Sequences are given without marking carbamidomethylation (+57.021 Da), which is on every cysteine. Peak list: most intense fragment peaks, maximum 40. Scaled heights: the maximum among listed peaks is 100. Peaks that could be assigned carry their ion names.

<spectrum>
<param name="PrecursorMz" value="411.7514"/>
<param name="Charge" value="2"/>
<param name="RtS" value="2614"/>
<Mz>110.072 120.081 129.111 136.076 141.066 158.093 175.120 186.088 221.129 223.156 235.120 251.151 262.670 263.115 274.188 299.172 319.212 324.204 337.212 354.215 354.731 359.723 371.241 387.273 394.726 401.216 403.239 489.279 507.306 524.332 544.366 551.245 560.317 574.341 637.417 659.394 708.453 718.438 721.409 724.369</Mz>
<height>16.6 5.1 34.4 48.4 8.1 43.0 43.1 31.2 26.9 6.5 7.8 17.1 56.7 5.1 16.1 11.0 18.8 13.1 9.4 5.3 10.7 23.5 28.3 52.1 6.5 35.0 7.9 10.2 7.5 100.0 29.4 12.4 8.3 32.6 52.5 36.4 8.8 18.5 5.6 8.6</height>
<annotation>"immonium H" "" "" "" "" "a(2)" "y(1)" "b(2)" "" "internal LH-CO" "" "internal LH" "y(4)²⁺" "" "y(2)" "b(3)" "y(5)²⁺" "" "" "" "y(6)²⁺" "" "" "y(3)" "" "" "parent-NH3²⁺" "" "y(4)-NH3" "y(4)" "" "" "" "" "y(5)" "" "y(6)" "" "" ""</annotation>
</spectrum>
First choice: NALHLVR (confidence 99%)
Modifications: none
Error: +1.3 ppm
Matched intensity: 54%
Cleavages seen: 6 of 6
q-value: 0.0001
From protein: Malate dehydrogenase (Oxaloacetate decarboxylating) (NADP+) protein (dme, Q2K7Q1)
Species: Rhizobium etli

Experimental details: Sampled organism(s): Rhizobium etli CFN 42. Sample details: strain: CFN42; material: free-living cells; setting: free-living culture; time: 6 h growth; medium: minimal medium with ammonium chloride and succinate. The peptides come from proteins digested with trypsin. These are HCD spectra acquired on LTQ.